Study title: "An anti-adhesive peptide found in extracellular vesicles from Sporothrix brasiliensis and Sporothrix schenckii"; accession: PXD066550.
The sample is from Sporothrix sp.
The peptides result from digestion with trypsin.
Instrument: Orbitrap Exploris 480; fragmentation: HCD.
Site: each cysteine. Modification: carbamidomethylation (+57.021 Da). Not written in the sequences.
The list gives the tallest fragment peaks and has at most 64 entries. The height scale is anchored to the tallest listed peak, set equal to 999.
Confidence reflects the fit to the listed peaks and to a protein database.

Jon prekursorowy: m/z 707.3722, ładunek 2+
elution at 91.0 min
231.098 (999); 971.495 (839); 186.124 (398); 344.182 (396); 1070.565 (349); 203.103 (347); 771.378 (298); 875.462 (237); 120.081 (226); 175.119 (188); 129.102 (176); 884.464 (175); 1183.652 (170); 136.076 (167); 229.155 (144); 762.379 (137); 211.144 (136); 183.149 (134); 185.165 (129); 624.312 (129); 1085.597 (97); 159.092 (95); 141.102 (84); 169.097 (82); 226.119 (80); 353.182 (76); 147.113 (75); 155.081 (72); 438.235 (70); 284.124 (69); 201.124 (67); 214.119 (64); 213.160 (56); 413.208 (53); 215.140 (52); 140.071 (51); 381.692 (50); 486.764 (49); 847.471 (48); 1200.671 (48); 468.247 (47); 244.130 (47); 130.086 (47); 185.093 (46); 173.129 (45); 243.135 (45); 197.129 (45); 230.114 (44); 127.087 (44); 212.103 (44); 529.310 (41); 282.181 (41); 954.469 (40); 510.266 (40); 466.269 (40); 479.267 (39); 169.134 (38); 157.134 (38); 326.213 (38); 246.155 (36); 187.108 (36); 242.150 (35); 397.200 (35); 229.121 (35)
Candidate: TELVSLFNTYAR (confident)
Chemical formula: C64H100N16O20
Calculated monoisotopic mass: 1412.7300 Da
Intensity explained: 61%
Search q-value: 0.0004
Order not fixed by the main ion series: T1-E2, T9-Y10
Interpreted peaks: 231.10 (b2), 971.50 (y8), 344.18 (b3), 1070.57 (y9), 203.10 (a2), 771.38 (y6), 120.08 (F immonium), 175.12 (y1), 884.46 (y7), 1183.65 (y10), 136.08 (Y immonium), 185.17 (int. LV-CO), 624.31 (y5), 169.10 (int. VS-H2O), 201.12 (int. SL), 213.16 (int. LV), 215.14 (int. EL-CO), 173.13 (int. SL-CO), 243.14 (int. EL), 954.47 (y8-NH3), 510.27 (y4), 246.16 (y2), 187.11 (int. VS)